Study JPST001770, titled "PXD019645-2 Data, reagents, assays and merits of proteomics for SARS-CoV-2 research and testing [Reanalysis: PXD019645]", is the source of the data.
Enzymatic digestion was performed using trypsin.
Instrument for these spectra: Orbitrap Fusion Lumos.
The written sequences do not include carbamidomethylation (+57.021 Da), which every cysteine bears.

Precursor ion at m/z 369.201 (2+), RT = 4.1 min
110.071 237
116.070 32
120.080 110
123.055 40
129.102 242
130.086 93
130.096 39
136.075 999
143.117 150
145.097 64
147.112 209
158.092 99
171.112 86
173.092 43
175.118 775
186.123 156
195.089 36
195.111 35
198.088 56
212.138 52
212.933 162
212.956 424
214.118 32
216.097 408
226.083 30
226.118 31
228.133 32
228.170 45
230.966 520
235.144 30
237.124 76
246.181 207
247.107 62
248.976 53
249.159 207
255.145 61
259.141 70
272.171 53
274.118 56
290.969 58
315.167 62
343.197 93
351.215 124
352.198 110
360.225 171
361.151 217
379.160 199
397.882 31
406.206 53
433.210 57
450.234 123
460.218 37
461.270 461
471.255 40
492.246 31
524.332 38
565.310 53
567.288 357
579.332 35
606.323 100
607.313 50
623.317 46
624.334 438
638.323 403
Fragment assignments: y1 175.118 | y5 567.288 | y6 638.323 | b2 171.112 | b3 228.133 | b4 315.167 | y1-NH3 158.092 | y2-NH3 259.141 | y3-NH3 406.206 | a2 143.117 | int AGS-H2O 198.088 | int AGS 216.097 | imm F 120.080
Best match: VAGSFTR
Conf.: high, 90%
Modified residues: none | Monoisotopic mass: 736.3868 Da | Matched intensity: 28% | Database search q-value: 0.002 | Neutral mass: 736.387 Da